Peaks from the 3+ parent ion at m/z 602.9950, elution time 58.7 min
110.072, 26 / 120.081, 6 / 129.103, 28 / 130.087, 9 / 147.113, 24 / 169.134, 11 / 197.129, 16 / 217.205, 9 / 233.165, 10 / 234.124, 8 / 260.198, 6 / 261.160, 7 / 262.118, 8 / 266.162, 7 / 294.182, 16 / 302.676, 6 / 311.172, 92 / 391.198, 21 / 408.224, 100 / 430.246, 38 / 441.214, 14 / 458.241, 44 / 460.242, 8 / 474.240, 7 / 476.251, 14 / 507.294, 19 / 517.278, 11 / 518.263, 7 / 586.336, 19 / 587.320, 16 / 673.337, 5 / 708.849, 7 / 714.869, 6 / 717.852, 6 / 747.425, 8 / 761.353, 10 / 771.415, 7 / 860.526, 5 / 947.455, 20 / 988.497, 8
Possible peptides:
- HKITSADGHIESSALLK (0.90)
Monoisotopic mass: 1805.9636 Da | Precursor mass error: -0.2 ppm | Matched intensity: 35% | Cleavages seen: 7 of 16 | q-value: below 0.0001 | Protein match: Oxidation resistance protein 1 (OXR1, Q8N573) | Position in protein: 532-548 | Neutral mass: 1805.963 Da
Interpreted peaks: imm H 110.072, y1-18 129.103, y1-17 130.087, y1 147.113, y2 260.198, b2 266.162, b6-17^2 311.172, b9^2 474.240, b13-18^2 673.337, b14-18^2 708.849, y14^2 714.869, b14^2 717.852, y7 747.425, y15^2 771.415

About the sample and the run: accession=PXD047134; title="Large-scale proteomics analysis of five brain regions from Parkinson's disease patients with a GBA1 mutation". Species: Homo sapiens. Conditions of this sample: material: brain tissue; clinical group: idiopathic Parkinson's disease. The protease here was trypsin. The peptide ions were fragmented by HCD; the mass spectrometer was Q Exactive HF.